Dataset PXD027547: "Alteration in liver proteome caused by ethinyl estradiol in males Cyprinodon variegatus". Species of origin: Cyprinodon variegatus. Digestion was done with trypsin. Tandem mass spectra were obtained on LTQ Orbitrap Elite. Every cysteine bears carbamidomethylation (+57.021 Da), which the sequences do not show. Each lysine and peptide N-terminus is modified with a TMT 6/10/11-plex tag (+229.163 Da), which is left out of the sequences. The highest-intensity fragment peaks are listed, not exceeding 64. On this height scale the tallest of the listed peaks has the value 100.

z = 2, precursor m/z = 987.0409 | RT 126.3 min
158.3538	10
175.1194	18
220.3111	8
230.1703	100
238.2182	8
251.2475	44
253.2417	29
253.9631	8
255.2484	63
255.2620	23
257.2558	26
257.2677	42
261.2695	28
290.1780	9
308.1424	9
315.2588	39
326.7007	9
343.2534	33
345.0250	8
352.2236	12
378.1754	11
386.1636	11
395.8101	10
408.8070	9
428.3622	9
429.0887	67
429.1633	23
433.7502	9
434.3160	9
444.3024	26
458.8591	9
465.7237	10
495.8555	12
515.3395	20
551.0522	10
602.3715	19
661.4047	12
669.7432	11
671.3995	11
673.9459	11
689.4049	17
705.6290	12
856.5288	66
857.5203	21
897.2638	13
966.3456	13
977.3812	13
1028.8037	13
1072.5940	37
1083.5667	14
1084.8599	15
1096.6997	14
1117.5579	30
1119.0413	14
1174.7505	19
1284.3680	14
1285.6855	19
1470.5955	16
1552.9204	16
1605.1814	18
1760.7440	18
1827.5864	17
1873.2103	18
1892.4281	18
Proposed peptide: ITASSPDTDLPTVTGLR
Estimated probability: 99%
Alternatives: none
Modified residues: only the fixed ones; Bond coverage: 8 of 16; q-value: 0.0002; Protein: Pyrroline-5-carboxylate reductase (A0A3Q2DE64); Precursor neutral mass: 1972.067 Da
Fragment matches:
175.1194	y1
230.1703	cleaved tag
315.2588	a1
343.2534	b1
429.1633	internal-PDTD
444.3024	b2
515.3395	b3
602.3715	b4
661.4047	a5
671.3995	b5-H2O
689.4049	b5
856.5288	y8
1072.5940	y10
1117.5579	b9